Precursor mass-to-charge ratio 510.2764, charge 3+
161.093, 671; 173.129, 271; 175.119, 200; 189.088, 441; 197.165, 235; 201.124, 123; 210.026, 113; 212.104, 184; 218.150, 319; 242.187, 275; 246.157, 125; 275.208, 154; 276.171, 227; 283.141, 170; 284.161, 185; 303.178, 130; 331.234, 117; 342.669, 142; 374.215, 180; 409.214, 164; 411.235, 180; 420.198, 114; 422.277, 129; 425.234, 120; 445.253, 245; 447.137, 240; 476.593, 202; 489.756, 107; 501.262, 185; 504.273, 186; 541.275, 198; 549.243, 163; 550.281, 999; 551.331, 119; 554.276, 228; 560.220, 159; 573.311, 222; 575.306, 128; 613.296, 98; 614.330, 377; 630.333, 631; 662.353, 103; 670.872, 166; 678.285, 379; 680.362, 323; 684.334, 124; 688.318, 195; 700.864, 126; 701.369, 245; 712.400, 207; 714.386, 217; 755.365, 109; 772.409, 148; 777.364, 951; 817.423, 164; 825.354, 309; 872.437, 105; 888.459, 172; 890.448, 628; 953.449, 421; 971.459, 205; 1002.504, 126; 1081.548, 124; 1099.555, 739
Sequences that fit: {"TSLKPNAHEEFKK": 0.99}
PTMs: none | Calculated monoisotopic mass: 1527.8045 Da | Bond coverage: 11 of 12 | Residues whose order the peaks leave open: none
Ions assigned: y9(2+) = 550.281, y9 = 1099.555, a2 = 161.093, b2 = 189.088, int PNAHEE = 678.285, y10(2+) = 614.330, y5 = 680.362, int LK = 242.187, int SL-CO = 173.129, b10(2+) = 554.276, int FK = 276.171, y12(2+) = 714.386, b7 = 712.400, y12(3+) = 476.593, y9-H2O(2+) = 541.275, prec-H2O(3+) = 504.273, b3-H2O = 284.161, int PN = 212.104, int KPNA = 411.235, y7 = 888.459, int PNA = 283.141, y11(2+) = 670.872, y6 = 817.423, y6(2+) = 409.214, int PNAHE = 549.243, y2 = 275.208, y3 = 422.277, y8 = 1002.504, y9-H2O = 1081.548, int SL = 201.124, b8(2+) = 425.234, int PNAH = 420.198, b9(2+) = 489.756, y5-H2O = 662.353
Likely co-fragmented peptide: VEQQQAAAAGGAAAGAR (3+), giving y1 = 175.119, y2 = 246.157, y3 = 303.178, y4 = 374.215, y5 = 445.253, y7 = 573.311, b5 = 613.296, y8 = 630.333, b6 = 684.334, y9 = 701.369, b7 = 755.365, y10 = 772.409

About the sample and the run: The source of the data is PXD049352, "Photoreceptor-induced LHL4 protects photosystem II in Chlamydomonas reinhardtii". Sample: Chlamydomonas reinhardtii. The proteins underwent trypsin digestion. Instrument of acquisition: Orbitrap Exploris 480.